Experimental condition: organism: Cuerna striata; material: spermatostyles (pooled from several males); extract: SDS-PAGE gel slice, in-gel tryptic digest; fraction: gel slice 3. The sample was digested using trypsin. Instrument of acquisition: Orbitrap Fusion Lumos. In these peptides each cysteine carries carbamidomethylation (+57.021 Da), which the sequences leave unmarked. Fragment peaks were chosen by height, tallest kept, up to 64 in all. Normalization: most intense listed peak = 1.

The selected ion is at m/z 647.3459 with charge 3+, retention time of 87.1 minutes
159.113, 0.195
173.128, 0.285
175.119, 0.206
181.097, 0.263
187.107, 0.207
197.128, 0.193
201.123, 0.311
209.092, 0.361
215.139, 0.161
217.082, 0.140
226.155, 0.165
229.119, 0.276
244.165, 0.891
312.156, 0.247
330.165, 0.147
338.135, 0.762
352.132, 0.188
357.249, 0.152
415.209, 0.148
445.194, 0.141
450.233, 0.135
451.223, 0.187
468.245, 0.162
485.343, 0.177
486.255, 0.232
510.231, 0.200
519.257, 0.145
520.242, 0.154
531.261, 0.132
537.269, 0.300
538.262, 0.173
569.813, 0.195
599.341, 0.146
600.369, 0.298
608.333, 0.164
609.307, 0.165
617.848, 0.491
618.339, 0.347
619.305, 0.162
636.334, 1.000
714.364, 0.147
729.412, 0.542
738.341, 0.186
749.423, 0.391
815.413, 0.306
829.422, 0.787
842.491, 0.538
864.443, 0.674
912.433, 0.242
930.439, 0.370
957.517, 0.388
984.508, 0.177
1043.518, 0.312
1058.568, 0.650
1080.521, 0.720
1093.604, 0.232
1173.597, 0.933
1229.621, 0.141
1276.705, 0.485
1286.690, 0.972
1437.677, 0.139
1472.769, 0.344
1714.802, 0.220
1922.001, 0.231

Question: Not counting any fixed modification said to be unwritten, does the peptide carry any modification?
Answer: No, none.

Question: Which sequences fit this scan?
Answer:
#1 QPELSVLDTDLEDKLPK, probability 99%

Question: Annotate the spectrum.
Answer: 159.113 [internal SV-CO]; 173.128 [internal LS-CO]; 187.107 [internal SV]; 201.123 [internal LS]; 209.092 [b2-NH3]; 217.082 [internal DT]; 226.155 [y2-H2O]; 229.119 [internal LD]; 244.165 [y2]; 312.156 [internal ELS-H2O]; 330.165 [internal ELS]; 338.135 [b3-NH3]; 357.249 [y3]; 445.194 [internal LDTD]; 450.233 [b4-H2O]; 451.223 [b4-NH3]; 468.245 [b4]; 485.343 [y4]; 486.255 [internal LEDK]; 537.269 [b5-H2O]; 600.369 [y5]; 636.334 [b6-H2O]; 729.412 [y6]; 749.423 [b7-H2O]; 842.491 [y7]; 864.443 [b8-H2O]; 957.517 [y8]; 1058.568 [y9]; 1080.521 [b10-H2O]; 1173.597 [y10]; 1286.690 [y11]; 1437.677 [b13-H2O]; 1472.769 [y13]

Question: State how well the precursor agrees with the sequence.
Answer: The deviation from the calculated m/z of 647.3456 is +0.5 ppm.

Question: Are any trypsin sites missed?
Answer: The number of missed sites is 1: after K14.